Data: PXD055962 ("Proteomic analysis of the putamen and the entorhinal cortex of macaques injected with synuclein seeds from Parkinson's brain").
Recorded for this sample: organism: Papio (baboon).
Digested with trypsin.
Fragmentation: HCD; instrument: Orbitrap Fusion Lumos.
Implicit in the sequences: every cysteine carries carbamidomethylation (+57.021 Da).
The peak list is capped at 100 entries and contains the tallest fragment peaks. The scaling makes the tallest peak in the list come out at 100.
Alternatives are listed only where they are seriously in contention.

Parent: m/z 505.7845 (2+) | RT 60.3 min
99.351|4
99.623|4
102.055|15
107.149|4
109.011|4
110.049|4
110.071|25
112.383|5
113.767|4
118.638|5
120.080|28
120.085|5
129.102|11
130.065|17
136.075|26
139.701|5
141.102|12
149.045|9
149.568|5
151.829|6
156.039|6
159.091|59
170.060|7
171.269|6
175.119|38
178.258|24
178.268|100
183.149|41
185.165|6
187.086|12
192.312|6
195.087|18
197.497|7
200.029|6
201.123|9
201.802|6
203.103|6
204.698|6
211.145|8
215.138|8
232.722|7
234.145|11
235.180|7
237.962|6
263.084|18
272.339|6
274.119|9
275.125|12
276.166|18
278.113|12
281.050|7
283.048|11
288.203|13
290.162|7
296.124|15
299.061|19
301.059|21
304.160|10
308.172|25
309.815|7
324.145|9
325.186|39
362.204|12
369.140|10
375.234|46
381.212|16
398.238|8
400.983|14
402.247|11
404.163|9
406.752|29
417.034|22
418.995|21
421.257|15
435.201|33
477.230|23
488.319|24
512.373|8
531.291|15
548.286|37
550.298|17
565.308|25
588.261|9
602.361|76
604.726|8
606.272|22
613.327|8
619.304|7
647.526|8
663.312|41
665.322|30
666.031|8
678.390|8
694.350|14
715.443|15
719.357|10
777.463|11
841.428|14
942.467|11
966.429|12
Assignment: (-17.03)-QSPINIVTR, 0.99
Modifications: cyclisation to pyroglutamate on the N-terminus
Calculated monoisotopic mass: 1009.5556 Da
Error: -1.2 ppm
Share of listed intensity explained: 18%
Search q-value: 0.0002
Protein: Carbonic anhydrase (CA4, A0A096P503)
Location: 156-164
Observed mass: 1009.554 Da
Residues whose order the peaks leave open: Q1-S2
Assignments:
y1: 175.119
y2: 276.166
b3-H2O: 278.113
b3: 296.124
y3: 375.234
y7-NH3^2+: 398.238
y7^2+: 406.752
y4: 488.319
y5: 602.361
b6-NH3: 619.304
y6: 715.443